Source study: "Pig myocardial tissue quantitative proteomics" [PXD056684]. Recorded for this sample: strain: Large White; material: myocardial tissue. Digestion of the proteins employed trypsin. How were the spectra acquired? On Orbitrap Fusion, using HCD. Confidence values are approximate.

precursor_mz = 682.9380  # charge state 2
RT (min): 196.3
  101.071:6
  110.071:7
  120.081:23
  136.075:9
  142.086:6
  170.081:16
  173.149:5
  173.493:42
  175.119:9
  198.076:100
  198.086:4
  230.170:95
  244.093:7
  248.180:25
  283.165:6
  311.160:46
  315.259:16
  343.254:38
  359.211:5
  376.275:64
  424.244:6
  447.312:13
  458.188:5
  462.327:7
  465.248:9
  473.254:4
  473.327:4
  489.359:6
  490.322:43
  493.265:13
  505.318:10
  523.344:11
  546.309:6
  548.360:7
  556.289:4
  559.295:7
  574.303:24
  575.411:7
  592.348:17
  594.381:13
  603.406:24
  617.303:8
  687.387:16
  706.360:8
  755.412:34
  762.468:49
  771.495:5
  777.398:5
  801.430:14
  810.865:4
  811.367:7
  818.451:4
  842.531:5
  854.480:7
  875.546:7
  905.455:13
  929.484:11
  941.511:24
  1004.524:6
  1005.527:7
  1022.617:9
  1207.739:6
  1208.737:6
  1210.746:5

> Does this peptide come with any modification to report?
Yes, it has a TMT 6/10/11-plex tag on the N-terminus and a TMT 6/10/11-plex tag on K8.

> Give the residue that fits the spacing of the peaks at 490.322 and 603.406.
The step is 113.084; leucine or isoleucine (L/I) has residue mass 113.084 and matches it.

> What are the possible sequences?
[+229.1629]-LFLPAAFK[+229.1629]
Confidence: 99%

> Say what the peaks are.
120.081,immonium F
230.170,intact tag
315.259,a1
343.254,b1
376.275,y1
462.327,a2
490.322,b2
523.344,y2
575.411,a3
594.381,y3
603.406,b3
762.468,y5
771.495,b5
842.531,b6
875.546,y6
1022.617,y7